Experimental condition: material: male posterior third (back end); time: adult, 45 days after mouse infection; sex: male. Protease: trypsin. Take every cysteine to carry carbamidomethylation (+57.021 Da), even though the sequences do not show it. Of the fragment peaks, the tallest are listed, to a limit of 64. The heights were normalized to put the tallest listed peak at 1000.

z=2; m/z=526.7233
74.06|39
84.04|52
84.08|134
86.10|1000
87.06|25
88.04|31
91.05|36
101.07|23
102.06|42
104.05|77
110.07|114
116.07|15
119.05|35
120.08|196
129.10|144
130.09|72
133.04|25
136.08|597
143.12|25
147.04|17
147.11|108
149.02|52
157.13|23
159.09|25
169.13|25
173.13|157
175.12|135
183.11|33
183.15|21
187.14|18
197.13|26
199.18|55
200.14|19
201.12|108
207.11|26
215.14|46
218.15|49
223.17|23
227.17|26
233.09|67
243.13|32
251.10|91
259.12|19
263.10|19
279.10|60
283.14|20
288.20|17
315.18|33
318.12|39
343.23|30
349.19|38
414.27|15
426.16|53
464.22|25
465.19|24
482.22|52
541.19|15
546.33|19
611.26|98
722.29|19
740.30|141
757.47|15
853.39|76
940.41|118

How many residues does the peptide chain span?
Its length is 8 residues.

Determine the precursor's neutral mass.
1051.432 Da, where the mass equals 2 times (m/z − 1.00728).

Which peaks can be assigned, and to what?
y1 at 147.11, y2 at 218.15, y3 at 349.19, y4 at 464.22, b2 at 279.10, y1-H2O at 129.10, y1-NH3 at 130.09, y2-H2O at 200.14, y2-NH3 at 201.12, a2 at 251.10, int. DYF at 426.16, int. DYFD at 541.19, immonium K-NH3 at 84.08, immonium D at 88.04, immonium M at 104.05, immonium F at 120.08, immonium Y at 136.08

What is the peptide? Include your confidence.
YDYFDMAK - confident, 99%
Probable second peptide in the scan: ISIEEFCR/2 at m/z 527.25, with y1 at 175.12, y3 at 482.22, y4 at 611.26, y5 at 740.30, y6 at 853.39, y7 at 940.41